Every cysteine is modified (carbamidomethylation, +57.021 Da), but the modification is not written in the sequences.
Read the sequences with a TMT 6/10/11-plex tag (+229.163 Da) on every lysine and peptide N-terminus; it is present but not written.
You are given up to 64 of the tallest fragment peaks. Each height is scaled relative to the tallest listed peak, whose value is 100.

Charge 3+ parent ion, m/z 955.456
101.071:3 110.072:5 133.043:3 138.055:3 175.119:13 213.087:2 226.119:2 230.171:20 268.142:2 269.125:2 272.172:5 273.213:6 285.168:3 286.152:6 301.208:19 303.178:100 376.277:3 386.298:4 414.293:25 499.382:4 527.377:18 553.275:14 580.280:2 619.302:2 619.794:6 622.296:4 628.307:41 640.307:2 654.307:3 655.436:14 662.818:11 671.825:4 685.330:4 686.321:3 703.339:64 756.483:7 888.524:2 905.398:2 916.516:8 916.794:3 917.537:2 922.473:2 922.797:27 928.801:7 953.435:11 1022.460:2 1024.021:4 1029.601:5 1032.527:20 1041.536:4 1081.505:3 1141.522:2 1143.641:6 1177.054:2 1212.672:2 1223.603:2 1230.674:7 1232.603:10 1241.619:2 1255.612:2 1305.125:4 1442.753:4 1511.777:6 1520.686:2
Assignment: ALIQTCLNSPDS[+79.9663]PPRSDPSTDQR
Certainty: 99%
Alternative assignments: none
Modified residues: phosphorylation on S12
Formula: C112[13C]4H192N34[15N]O45PS
Theoretical neutral mass: 2863.3374 Da
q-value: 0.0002
Source protein: Serum response factor (Srf, A6JIQ4)
Organism: Rattus norvegicus
Stretches of unproven order: P10-D11, P13-R15, S16-D17, P18-D21
Labelled peaks: imm(Q) at 101.071; imm(C(cam)) at 133.043; y1 at 175.119; int(PD) at 213.087; intact tag at 230.171; a1 at 273.213; y2-18 at 285.168; y2-17 at 286.152; b1 at 301.208; y2 at 303.178; a2 at 386.298; b2 at 414.293; a3 at 499.382; b3 at 527.377; int(PPRSD) at 553.275; y11-18^2 at 619.302; y11-17^2 at 619.794; y11^2 at 628.307; int(PRSDPS) at 640.307; b4 at 655.436; y12-98^2 at 662.818; y6-18 at 685.330; y6 at 703.339; b5 at 756.483; a6 at 888.524; y8 at 905.398; b6 at 916.516; prec-98^3 at 922.797; b7 at 1029.601; b17-98^2 at 1032.527; b17^2 at 1081.505; y10-17 at 1141.522; b8 at 1143.641; y21-98^2 at 1177.054; b9-18 at 1212.672; b9 at 1230.674; b21-98^2 at 1232.603; y11 at 1255.612; b11 at 1442.753; b12-98 at 1511.777

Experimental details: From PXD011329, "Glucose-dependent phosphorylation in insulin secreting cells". Sample: Rattus norvegicus. Conditions of this sample: strain: INS-1E; material: cell lysate; medium: Krebs-Ringer bicarbonate HEPES buffer; extract: TiO2 phosphopeptide-enriched; multiplexed conditions: high glucose 16.7 mM and low glucose 2.5 mM at 5, 30 and 60 min. Enzymatic digestion was performed using trypsin. Mass spectrometer: LTQ Orbitrap Elite.